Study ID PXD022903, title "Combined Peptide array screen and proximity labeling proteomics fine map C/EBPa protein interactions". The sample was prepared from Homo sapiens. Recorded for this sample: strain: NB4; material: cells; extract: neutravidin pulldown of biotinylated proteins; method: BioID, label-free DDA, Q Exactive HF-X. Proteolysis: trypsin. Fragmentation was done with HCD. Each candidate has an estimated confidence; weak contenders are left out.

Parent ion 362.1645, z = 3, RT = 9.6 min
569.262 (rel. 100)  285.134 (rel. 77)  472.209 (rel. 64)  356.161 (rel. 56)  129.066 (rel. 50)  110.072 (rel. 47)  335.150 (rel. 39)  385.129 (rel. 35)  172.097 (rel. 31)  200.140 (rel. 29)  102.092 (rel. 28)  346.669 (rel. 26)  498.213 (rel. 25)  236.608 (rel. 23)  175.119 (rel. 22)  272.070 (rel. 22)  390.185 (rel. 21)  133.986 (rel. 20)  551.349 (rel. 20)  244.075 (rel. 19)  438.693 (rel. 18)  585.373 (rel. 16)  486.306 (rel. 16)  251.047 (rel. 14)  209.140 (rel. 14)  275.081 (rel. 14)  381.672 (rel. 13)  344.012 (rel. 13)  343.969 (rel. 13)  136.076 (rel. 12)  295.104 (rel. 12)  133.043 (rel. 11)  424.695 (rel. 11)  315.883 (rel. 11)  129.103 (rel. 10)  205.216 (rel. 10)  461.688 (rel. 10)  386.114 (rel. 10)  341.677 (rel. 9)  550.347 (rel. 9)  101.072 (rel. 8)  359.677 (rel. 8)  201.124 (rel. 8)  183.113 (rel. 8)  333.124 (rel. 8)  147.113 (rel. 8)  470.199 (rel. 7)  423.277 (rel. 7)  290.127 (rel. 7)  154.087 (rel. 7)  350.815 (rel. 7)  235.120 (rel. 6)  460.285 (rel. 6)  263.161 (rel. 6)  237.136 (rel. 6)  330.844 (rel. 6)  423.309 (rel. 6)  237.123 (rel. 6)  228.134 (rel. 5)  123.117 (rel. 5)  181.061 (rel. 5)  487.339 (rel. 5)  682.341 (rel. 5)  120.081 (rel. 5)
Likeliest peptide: QC(cam)NLPHC(cam)R
Conf.: 0.99
Monoisotopic mass: 1083.4702 Da; Precursor error: +1.3 ppm; Share of listed intensity explained: 55%; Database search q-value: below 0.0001
Assignments:
- y1, 175.119
- y2, 335.150
- y3, 472.209
- y3++, 236.608
- y4, 569.262
- y4++, 285.134
- y5, 682.341
- y5++, 341.677
- y6-NH3++, 390.185
- y7-NH3++, 470.199
- b2-NH3, 272.070
- b3-H2O, 385.129
- b3-NH3, 386.114
- b4-H2O, 498.213
- a1, 101.072
- precursor-H2O+++, 356.161
- internal NL-CO, 200.140
- internal NL, 228.134
- internal PH, 235.120
- internal C(cam)N, 275.081
- imm(H), 110.072
- imm(C(cam)), 133.043